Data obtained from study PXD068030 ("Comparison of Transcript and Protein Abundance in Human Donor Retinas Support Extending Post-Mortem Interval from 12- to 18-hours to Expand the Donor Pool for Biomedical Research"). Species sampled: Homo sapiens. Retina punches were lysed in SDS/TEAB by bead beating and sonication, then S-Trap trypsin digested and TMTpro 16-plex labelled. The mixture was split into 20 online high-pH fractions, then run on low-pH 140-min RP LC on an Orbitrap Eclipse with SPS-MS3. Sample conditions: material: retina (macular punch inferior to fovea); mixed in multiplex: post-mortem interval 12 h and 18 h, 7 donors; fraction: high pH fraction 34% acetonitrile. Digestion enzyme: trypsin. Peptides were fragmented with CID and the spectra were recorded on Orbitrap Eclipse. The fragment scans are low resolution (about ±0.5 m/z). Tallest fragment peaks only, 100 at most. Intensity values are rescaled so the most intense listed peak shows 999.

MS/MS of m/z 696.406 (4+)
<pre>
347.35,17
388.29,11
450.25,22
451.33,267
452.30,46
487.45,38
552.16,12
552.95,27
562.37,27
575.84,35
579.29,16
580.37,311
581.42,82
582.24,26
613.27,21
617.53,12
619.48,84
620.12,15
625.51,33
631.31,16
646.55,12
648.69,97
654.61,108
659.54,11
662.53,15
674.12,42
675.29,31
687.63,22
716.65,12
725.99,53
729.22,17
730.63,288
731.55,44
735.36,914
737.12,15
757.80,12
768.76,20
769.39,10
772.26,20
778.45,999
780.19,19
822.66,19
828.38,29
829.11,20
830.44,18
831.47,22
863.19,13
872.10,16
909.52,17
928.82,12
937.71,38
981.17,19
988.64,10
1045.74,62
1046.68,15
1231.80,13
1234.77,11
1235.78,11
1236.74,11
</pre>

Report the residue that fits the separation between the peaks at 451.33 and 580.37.
A gap of 129.04 fits glutamate (E), residue mass 129.04.

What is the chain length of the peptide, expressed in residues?
16 amino acid residues.

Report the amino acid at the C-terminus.
Lysine, K.

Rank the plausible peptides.
(+304.21)-LK(+304.21)DHMLIPVSMSELEK(+304.21)
Probability: 99%

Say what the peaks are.
451.33: y1
452.30: y1 isotope
562.37: y2-H2O
580.37: y2
581.42: y2 isotope
619.48: b11-H2O+++
625.51: b11+++
648.69: b12-H2O+++ or b12-NH3+++
654.61: b12+++
674.12: b6++
730.63: b7++
735.36: b14+++
778.45: b15+++
828.38: b9++
1045.74: b13++

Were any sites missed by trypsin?
Number missed: 1, directly after K2.

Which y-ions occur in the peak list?
y1 and y2.